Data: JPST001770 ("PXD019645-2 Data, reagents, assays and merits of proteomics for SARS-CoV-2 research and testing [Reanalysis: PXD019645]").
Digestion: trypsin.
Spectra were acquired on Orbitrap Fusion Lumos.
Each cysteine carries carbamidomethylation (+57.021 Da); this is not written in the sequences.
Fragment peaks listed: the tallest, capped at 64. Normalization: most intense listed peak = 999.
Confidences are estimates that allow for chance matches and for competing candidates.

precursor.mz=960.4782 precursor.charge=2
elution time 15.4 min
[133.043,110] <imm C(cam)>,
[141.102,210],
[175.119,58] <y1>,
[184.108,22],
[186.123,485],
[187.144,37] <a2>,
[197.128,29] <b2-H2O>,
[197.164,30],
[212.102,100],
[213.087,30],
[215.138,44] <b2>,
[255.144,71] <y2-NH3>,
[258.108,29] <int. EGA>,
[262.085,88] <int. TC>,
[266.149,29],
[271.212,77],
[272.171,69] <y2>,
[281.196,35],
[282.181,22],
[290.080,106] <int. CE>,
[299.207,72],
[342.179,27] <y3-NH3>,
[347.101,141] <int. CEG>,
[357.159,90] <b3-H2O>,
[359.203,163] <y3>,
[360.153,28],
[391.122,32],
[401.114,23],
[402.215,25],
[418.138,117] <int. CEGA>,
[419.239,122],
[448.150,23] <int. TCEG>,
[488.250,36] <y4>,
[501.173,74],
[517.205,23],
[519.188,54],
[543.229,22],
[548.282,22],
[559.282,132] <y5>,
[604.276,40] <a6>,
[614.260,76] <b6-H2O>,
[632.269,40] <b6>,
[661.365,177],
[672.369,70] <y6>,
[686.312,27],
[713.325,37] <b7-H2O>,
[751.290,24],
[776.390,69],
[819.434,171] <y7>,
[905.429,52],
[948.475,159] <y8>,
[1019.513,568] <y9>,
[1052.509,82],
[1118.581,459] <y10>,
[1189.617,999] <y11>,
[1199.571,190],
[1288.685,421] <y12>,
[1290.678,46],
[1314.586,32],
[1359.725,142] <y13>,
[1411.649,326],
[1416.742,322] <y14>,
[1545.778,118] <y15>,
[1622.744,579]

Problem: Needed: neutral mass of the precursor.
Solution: 1918.942 Da; that is (m/z − 1.00728) times 2.

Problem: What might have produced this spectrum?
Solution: LTCEGAVAVAEFIAESPR [secure, 99%]

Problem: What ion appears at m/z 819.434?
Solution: At m/z 819.434: y7, corresponding to the last 7 residues (FIAESPR), charge 1+.

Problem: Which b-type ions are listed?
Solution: b2 and b6.